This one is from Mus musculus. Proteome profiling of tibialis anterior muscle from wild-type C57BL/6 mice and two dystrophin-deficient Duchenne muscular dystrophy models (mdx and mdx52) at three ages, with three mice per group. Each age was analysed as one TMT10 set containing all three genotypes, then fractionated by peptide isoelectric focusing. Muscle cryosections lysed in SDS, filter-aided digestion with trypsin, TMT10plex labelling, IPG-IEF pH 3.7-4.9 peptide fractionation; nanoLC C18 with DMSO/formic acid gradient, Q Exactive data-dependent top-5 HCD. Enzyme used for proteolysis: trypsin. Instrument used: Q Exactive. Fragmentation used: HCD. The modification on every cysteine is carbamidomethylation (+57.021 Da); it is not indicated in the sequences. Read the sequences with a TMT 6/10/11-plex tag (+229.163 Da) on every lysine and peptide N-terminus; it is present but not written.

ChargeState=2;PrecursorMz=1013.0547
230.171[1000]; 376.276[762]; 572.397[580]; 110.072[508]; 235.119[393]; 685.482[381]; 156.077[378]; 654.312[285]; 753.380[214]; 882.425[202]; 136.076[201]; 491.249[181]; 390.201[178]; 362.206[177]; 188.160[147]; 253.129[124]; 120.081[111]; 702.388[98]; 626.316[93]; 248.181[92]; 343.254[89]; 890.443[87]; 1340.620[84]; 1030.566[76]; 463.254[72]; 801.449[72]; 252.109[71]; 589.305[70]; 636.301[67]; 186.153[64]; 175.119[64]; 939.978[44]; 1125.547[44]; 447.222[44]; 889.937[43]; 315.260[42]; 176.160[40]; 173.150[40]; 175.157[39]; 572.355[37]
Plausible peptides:
  CTYVEEITDLPVK, probability 0.99
PTMs: only the fixed ones
Calculated monoisotopic mass: 2024.0906 Da
Precursor mass error: +2.1 ppm
Explained intensity: 61%
Backbone bonds with an ion: 8 of 12
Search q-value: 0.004
Taxon: Mus musculus
Specificity: one end was not made by the enzyme
Order not shown by the fragments: E6-D9, P11-V12
Assignments: 136.076 [immonium Y]; 230.171 [whole tag]; 362.206 [a1]; 376.276 [y1]; 390.201 [b1]; 463.254 [a2]; 491.249 [b2]; 572.397 [y3]; 626.316 [a3]; 636.301 [b3-H2O]; 654.312 [b3]; 685.482 [y4]; 753.380 [b4]; 882.425 [b5]; 1340.620 [b9]